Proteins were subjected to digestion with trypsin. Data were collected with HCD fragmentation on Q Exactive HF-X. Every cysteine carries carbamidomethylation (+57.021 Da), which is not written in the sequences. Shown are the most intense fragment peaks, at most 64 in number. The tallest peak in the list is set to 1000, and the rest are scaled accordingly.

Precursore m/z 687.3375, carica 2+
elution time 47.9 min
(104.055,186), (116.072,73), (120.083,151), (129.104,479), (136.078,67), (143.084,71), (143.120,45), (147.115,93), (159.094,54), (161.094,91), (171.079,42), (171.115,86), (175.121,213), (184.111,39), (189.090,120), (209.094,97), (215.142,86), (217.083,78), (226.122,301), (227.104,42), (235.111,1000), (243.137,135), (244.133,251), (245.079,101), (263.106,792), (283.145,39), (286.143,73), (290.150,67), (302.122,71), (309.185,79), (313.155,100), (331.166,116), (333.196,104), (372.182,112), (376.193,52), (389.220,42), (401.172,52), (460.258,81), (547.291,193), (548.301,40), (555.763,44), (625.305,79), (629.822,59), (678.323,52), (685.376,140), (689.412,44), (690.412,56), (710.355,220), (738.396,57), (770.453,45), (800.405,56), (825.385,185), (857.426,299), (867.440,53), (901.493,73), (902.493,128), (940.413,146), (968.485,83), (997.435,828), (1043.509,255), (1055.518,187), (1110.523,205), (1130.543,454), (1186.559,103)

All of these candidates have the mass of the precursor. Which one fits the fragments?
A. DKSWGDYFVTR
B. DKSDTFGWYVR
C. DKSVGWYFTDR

Result: A, DKSWGDYFVTR. How many b and y ions match? 9 for A, 6 for B and 7 for C.

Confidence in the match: very strong
Peaks accounted for:
175.12	y1
685.38	y5
800.41	y6
857.43	y7
1043.51	y8
1130.54	y9
629.82	y10(2+)
244.13	b2
331.17	b3
226.12	b2-H2O
227.10	b2-NH3
313.16	b3-H2O
120.08	immonium F
136.08	immonium Y
159.09	immonium W
Likely interfering peptide: DFLGDDYSAVDR (2+), giving b2 263.11, y2 290.15, b3 376.19, y3 389.22, y4 460.26, y5 547.29, y6 710.36, y7 825.39, y8 940.41, y9 997.44, y10 1110.52